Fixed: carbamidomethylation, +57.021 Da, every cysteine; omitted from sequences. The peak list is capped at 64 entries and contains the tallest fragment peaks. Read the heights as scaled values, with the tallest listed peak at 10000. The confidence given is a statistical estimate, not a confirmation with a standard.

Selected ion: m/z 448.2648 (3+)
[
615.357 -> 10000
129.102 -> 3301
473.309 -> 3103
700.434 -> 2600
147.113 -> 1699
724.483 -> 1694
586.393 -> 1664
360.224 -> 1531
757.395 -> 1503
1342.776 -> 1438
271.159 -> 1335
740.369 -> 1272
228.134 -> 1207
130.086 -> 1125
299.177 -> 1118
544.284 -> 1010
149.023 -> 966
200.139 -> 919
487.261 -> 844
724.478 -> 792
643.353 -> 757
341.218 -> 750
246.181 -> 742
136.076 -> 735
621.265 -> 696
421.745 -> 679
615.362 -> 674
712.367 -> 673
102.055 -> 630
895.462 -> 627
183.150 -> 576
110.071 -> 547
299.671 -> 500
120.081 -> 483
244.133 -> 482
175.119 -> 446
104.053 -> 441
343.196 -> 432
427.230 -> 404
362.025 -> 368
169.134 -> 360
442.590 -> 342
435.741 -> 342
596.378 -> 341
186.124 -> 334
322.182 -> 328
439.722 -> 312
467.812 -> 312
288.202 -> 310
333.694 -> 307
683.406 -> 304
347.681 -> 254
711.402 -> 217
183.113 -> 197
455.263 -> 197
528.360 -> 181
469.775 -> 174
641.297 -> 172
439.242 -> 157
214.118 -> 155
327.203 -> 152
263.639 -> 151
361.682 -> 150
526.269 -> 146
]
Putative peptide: RKSDGVNIINVK
Certainty: 99%
Elemental formula: C57H103N19O18
Calculated monoisotopic mass: 1341.7728 Da
Error: -0.2 ppm
Matched intensity: 65%
Organism: Nematostella vectensis
Precursor neutral mass: 1341.773 Da
Assigned peaks: [(615.357, "a6"), (129.102, "y1-H2O"), (473.309, "y4"), (700.434, "y6"), (147.113, "y1"), (586.393, "y5"), (360.224, "y3"), (757.395, "b7"), (1342.776, "prec"), (740.369, "b7-NH3"), (130.086, "y1-NH3"), (544.284, "b5"), (487.261, "b4"), (643.353, "b6"), (341.218, "int. NII"), (246.181, "y2"), (244.133, "b4++"), (343.196, "y3-NH3"), (427.230, "b8-NH3++"), (442.590, "prec-NH3+++"), (435.741, "b8++"), (322.182, "b6++"), (683.406, "y6-NH3"), (455.263, "int. NIIN"), (327.203, "int. VNI"), (263.639, "b5-H2O++"), (526.269, "b5-H2O")]

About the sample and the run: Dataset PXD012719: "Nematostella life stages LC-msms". In terms of species, the sample is from Nematostella vectensis. The proteins underwent trypsin digestion. The instrument in this experiment was Q Exactive. The peak lists were processed by MaxQuant, which moves fragments of known charge to their 1+ m/z.